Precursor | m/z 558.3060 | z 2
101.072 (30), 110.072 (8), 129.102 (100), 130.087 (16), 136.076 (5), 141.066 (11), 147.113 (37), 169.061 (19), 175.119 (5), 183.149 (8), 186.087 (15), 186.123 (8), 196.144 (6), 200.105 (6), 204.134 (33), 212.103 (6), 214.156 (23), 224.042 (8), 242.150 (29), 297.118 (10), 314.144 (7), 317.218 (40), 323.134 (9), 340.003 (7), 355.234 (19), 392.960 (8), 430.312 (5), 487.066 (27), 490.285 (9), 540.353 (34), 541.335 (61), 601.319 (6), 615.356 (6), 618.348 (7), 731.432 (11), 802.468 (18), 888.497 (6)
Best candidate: ANQAIQTLEK, 99%
Modifications: none
Calculated mass: 1114.5982 Da
Error: -0.7 ppm
Bonds covered: 6 of 9
Protein: DNA integrity scanning protein DisA (disA, P37573)
Position in protein: 156-165
Residues whose order the peaks leave open: A1-N2, T7-E9
Annotation:
y1: 147.113
y4: 490.285
y5: 618.348
y6: 731.432
y7: 802.468
b2: 186.087
b3: 314.144
y1-H2O: 129.102
y1-NH3: 130.087
y5-NH3: 601.319
b2-NH3: 169.061
b3-NH3: 297.118
imm. Q: 101.072

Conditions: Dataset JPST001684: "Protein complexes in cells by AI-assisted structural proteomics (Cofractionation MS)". Taxon: Bacillus subtilis subsp. subtilis str. 168. The sample: strain: 168. Peptides were produced with trypsin as the protease. The experiment used Q Exactive as its mass spectrometer.